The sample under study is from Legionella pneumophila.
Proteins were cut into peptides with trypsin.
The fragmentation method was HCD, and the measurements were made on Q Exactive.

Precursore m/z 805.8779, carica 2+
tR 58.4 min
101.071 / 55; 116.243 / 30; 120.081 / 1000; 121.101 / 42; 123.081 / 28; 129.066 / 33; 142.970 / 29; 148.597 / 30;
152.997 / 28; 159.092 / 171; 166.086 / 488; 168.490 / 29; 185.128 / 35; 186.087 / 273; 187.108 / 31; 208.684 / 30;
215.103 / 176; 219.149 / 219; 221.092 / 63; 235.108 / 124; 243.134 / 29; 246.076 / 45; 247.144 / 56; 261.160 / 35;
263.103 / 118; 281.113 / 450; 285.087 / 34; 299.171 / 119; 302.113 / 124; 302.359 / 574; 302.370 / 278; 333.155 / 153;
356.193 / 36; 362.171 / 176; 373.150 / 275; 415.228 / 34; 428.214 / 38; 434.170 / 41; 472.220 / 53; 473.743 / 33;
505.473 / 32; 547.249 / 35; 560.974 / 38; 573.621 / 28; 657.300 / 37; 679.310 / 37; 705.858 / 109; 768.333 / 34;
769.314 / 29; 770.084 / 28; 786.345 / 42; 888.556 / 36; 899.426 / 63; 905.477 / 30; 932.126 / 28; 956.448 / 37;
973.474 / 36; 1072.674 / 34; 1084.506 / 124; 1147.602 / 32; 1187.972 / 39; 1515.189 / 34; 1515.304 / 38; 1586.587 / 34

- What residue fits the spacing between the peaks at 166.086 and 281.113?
  The spacing of 115.027 matches aspartate (D), whose residue mass is 115.027.

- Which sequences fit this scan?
  WDAVNAELGQFVDF
Assignment confidence: 0.99

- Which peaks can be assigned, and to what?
  imm Q	101.071
imm F	120.081
imm W	159.092
y1	166.086
int. NA	186.087
int. VD-CO	187.108
int. VD	215.103
int. FV-CO	219.149
int. EL	243.134
int. FV	247.144
y2-H2O	263.103
y2	281.113
int. LGQ	299.171
b2	302.113
int. GQF	333.155
int. AVNA	356.193
y3-H2O	362.171
b3	373.150
int. NAEL	428.214
b4	472.220
b6	657.300
b7-H2O	768.333
b7-NH3	769.314
b7	786.345
b8	899.426
b9	956.448
b10	1084.506

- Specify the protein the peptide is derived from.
  Lpg1974 family pore-forming outer membrane protein (O6C86_12455, A0AAP3HF95), residues 125 to 138 (other genes whose proteins hold it: 13).

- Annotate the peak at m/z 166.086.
  The ion y1 gives the peak at m/z 166.086; it corresponds to the last residue (F), charge 1+.